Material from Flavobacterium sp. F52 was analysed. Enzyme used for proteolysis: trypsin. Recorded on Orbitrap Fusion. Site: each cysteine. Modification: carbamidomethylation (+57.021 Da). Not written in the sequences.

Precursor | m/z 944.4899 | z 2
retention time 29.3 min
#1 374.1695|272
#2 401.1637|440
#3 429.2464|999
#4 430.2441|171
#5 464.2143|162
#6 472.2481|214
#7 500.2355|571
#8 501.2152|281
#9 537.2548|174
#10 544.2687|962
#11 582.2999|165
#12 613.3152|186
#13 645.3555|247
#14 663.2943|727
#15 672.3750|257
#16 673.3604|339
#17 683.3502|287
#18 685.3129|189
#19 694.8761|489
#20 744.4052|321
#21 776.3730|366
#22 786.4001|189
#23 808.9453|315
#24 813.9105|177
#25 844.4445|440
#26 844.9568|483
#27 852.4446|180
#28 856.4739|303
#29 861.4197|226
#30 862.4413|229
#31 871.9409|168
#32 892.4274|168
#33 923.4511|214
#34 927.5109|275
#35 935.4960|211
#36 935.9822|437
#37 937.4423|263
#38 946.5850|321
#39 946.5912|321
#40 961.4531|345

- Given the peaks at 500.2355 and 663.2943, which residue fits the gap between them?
  A difference of 163.0588 is observed; it matches tyrosine (Y), residue mass 163.0633.

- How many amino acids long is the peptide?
  Residue count: 18.

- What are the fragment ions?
  401.16  b4+
429.25  y4+
500.24  b5+
544.27  y5+
663.29  b6+
672.38  y6+
694.88  y13++
744.41  y14++
776.37  b7+
808.95  y15++
844.44  y16++
856.47  y8+
862.44  b17-H2O++
927.51  y9+
935.50  p-H2O++
935.98  p-NH3++
961.45  b9+

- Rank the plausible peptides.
  AEAEVYLNAAALKDPANK
Conf.: 0.99

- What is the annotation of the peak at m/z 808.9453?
  m/z 808.9453 is identified as y15++, representing the last 15 residues (EVYLNAAALKDPANK), charge 2+.

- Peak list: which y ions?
  y4, y5, y6, y8, y9, y13, y14, y15 and y16.

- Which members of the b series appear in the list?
  b4, b5, b6, b7 and b9.

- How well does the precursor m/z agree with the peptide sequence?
  Error -4.5 ppm vs. calculated m/z 944.4942.